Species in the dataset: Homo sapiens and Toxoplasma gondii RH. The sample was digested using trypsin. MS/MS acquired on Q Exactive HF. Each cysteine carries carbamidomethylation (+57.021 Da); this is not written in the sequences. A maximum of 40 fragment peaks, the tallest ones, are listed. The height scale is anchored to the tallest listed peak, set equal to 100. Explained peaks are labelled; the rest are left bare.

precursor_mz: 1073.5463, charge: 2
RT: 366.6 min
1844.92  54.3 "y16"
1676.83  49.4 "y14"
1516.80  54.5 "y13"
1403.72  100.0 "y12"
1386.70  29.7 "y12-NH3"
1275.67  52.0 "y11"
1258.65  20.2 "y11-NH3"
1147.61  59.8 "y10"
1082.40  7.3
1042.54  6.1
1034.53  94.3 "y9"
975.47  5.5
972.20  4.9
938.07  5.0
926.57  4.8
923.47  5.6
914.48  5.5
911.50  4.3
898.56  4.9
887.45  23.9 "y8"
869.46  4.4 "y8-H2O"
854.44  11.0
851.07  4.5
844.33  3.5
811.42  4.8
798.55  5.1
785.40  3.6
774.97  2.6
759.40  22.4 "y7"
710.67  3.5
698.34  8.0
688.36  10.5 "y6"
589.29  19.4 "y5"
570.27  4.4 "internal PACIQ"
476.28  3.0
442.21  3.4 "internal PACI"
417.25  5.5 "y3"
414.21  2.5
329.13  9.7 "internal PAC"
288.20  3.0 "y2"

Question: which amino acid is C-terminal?
R, arginine.

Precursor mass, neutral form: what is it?
Take the m/z, subtract 1.00728, multiply what remains by 2, and you get 2145.078 Da.

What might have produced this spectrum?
{"AVMPACIQQLFQAVGDELR": "almost certain, 99%"}

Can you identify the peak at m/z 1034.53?
m/z 1034.53 corresponds to y9, i.e. the last 9 residues (FQAVGDELR), charge 1+.

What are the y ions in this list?
y2, y3, y5, y6, y7, y8, y9, y10, y11, y12, y13, y14 and y16.

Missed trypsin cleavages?
No missed sites.

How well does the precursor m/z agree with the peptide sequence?
Calculated m/z: 1073.5428; error: +3.2 ppm.